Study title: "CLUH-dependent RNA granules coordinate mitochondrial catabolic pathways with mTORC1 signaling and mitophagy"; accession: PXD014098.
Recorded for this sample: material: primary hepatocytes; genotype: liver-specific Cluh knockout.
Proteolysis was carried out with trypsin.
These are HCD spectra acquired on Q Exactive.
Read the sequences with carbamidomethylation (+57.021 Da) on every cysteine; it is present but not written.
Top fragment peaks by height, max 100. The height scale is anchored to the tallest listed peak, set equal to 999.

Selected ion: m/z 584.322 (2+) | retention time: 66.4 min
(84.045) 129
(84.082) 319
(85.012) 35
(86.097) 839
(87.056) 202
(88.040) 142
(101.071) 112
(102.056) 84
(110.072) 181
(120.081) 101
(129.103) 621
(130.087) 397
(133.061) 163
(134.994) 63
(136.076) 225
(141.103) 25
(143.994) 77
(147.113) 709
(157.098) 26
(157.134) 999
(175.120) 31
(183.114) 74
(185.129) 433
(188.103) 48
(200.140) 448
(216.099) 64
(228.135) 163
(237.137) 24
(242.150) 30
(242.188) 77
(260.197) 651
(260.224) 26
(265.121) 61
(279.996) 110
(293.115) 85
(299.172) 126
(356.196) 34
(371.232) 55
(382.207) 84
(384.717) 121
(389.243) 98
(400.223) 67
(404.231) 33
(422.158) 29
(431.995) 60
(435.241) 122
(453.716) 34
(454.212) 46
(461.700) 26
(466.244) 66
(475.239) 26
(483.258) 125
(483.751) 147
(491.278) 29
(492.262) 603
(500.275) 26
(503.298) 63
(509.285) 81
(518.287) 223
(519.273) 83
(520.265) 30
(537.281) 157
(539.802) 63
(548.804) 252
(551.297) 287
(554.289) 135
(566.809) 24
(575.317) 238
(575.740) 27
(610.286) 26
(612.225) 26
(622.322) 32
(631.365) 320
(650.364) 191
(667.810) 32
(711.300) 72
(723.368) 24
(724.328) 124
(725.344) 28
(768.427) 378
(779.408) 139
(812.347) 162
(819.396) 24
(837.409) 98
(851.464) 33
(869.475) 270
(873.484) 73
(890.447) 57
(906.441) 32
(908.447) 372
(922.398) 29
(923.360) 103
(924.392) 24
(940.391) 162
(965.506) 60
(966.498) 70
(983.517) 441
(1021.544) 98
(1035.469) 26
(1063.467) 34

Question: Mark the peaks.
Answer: 147.113 is y1 +K; 260.197 is y2 +L; 389.243 is y3 +E; 518.287 is y4 +E; 631.365 is y5 +I; 768.427 is y6 +H; 384.717 is y6++; 869.475 is y7 +T; 435.241 is y7++; 983.517 is y8 +N; 492.262 is y8++; 548.804 is y9++ +L; 185.129 is b2 +AL; 299.172 is b3 +N; 400.223 is b4 +T; 537.281 is b5 +H; 650.364 is b6 +I; 779.408 is b7 +E; 908.447 is b8 +E; 129.103 is y1-H2O; 130.087 is y1-NH3; 242.188 is y2-H2O; 371.232 is y3-H2O; 500.275 is y4-H2O; 851.464 is y7-H2O; 965.506 is y8-H2O; 966.498 is y8-NH3; 483.258 is y8-H2O++; 483.751 is y8-NH3++; 539.802 is y9-H2O++; 382.207 is b4-H2O; 519.273 is b5-H2O; 890.447 is b8-H2O; 157.134 is a2; 509.285 is a5; 575.317 is prec-H2O++; 188.103 is int(NT-CO); 200.140 is int(LN-CO); 216.099 is int(NT); 228.135 is int(LN); 466.244 is int(LNTH); 84.045 is imm E-H2O; 84.082 is imm K-NH3; 86.097 is imm L/I; 87.056 is imm N; 102.056 is imm E; 110.072 is imm H

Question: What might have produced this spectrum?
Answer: ALNTHIEELK
ID confidence: very strong, 99%

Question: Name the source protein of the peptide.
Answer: Regulator of microtubule dynamics protein 2 (Rmdn2, Q8BSE0), residues 169 to 178.